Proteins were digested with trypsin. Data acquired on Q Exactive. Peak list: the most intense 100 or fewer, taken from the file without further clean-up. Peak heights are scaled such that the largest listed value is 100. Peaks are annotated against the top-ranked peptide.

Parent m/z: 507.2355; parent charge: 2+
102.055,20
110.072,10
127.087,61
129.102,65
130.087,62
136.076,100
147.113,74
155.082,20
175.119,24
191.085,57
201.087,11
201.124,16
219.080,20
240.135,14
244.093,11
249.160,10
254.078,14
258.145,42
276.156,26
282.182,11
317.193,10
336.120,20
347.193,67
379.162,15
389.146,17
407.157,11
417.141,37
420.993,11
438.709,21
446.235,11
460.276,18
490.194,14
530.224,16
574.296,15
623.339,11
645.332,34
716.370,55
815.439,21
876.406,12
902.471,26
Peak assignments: 147.113 is y(1) +K, 276.156 is y(2) +E, 347.193 is y(3) +A, 460.276 is y(4) +I, 623.339 is y(5) +Y, 219.080 is b(2) +M(+15.99)A, 129.102 is y(1)-H2O, 130.087 is y(1)-NH3, 258.145 is y(2)-H2O, 155.082 is b(2)-CH4SO, 490.194 is b(5)-CH4SO, 191.085 is a(2), 201.087 is internal AE, 244.093 is internal AGD, 336.120 is internal GDY, 407.157 is internal AGDY, 102.055 is imm. E, 136.076 is imm. Y
Candidates:
- M(+15.99)AGDYIAEK, 99%
Elemental formula: C43H68N10O16S
Measured neutral mass: 1012.456 Da
Residues the ladder does not order: M1-A2, G3-D4